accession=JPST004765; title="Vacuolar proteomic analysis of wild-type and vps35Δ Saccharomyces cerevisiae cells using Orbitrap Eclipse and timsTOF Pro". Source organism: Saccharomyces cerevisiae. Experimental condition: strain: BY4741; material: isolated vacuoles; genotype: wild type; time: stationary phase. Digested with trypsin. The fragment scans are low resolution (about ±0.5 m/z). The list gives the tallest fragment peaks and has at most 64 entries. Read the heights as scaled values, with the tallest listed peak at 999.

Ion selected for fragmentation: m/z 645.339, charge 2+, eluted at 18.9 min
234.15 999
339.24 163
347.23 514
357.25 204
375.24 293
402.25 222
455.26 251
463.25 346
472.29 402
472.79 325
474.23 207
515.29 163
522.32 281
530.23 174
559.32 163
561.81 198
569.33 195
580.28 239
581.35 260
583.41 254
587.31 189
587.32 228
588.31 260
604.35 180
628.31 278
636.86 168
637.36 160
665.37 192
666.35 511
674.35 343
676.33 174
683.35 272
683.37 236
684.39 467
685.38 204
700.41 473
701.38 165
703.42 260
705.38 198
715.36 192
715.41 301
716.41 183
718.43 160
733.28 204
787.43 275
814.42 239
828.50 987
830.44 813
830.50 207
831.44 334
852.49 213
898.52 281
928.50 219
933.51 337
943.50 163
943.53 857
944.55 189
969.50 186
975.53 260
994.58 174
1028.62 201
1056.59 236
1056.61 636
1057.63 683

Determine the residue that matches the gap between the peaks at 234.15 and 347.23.
Gap: 113.08 | Match: leucine or isoleucine (L/I) | Residue mass: 113.08

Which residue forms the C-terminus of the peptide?
The residue is glutamine (Q).

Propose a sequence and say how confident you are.
DIKPDNFLISQ
Assignment confidence: 99%

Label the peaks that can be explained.
234.15 (y2), 339.24 (b3-H2O), 347.23 (y3), 357.25 (b3), 472.29 (b8²⁺), 569.33 (b5), 665.37 (b6-H2O), 666.35 (b6-NH3), 683.35 (b6), 703.42 (y6-H2O), 830.44 (b7), 933.51 (y8), 943.53 (b8), 944.55 (b8 iso1), 1028.62 (a9), 1056.61 (b9)

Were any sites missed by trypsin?
No missed cleavages.